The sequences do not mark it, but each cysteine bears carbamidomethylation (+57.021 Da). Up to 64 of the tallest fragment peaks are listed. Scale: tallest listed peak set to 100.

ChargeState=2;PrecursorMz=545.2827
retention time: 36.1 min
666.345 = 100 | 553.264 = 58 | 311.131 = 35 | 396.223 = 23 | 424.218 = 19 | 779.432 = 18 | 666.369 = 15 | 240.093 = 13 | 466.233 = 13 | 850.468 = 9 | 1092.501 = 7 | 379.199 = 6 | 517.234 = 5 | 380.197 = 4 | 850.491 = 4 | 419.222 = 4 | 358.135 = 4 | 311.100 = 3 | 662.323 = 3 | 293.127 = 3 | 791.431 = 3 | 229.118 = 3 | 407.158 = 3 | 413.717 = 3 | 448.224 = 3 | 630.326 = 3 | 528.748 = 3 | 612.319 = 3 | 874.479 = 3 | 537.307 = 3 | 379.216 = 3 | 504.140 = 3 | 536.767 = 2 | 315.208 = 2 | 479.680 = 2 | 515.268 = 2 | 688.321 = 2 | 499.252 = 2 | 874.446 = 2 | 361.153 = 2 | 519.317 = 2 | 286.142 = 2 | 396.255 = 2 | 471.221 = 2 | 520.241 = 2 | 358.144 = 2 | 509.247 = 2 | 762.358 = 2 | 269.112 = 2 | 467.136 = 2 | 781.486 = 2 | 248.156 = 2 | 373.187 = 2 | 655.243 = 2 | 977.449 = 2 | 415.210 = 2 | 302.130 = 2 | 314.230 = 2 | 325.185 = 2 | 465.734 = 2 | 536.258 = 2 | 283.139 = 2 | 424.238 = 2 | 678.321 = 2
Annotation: 248.156 [y_2 +TK]; 379.199 [y_3 +M]; 466.233 [y_4 +S]; 553.264 [y_5 +S]; 666.345 [y_6 +I]; 779.432 [y_7 +I]; 850.468 [y_8 +A]; 240.093 [b_2 +[Gln->pyro-Glu]-QQ]; 311.131 [b_3 +A]; 424.218 [b_4 +I]; 537.307 [b_5 +I]; 448.224 [y_4-H2O]; 293.127 [b_3-H2O]; 283.139 [a_3]; 396.223 [a_4]; 536.767 [p-NH3²⁺]; 407.158 [int SSMT]
Candidate peptides:
#1 [Gln->pyro-Glu]-QQAIISSMTK - 99%
Elemental formula: C46H80N12O16S
Error: -2.5 ppm
Cleavages seen: 7 of 9
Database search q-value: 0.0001
Protein: Signal recognition particle protein (srp, A0A0H3CCF4)
Location: 377-386
Species: Caulobacter vibrioides
Neutral mass: 1088.551 Da
Order taken from the database: Q1-Q2, T9-K10

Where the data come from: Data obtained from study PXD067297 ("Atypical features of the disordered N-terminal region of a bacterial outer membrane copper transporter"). Species sampled: Caulobacter vibrioides NA1000. Sample conditions: strain: NA1000; medium: PYE. Digestion protease: trypsin. MS instrument: timsTOF Pro.